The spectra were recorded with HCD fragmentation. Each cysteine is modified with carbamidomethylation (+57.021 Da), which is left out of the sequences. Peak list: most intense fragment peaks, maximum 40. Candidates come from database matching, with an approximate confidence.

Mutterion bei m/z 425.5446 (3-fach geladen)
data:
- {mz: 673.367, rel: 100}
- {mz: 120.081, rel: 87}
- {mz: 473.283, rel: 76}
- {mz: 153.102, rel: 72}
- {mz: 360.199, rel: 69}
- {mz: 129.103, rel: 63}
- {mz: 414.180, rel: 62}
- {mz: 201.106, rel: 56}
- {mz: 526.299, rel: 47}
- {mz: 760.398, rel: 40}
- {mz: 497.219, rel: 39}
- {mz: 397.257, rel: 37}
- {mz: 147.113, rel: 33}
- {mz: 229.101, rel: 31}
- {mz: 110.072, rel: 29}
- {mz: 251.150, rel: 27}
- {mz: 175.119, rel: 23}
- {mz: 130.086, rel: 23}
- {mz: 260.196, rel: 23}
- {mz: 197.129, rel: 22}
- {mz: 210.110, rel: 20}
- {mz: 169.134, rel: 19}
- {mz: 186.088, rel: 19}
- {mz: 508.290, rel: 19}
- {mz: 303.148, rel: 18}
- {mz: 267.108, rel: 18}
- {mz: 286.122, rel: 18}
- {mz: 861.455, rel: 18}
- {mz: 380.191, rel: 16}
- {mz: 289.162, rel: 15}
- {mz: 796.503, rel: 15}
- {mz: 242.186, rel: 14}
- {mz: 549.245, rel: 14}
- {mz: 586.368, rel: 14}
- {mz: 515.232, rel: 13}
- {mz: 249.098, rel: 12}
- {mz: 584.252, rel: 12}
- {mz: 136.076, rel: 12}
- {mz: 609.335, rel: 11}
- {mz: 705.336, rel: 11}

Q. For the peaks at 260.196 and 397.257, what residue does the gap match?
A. It works out to 137.061, which fits histidine (H) (residue mass 137.059).

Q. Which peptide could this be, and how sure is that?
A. PMGQTSFEHLK [near certain, 99%]

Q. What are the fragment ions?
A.
147.113 → y1
260.196 → y2
397.257 → y3
526.299 → y4
673.367 → y5
760.398 → y6
229.101 → b2
286.122 → b3
414.180 → b4
515.232 → b5
129.103 → y1-H2O
130.086 → y1-NH3
242.186 → y2-H2O
508.290 → y4-H2O
497.219 → b5-H2O
584.252 → b6-H2O
201.106 → a2
186.088 → int(GQ)
249.098 → int(EH-H2O)
251.150 → int(HL)
267.108 → int(EH)
380.191 → int(EHL)
110.072 → imm H
120.081 → imm F

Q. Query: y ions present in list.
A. y1, y2, y3, y4, y5 and y6.

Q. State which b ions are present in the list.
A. b2, b3, b4 and b5.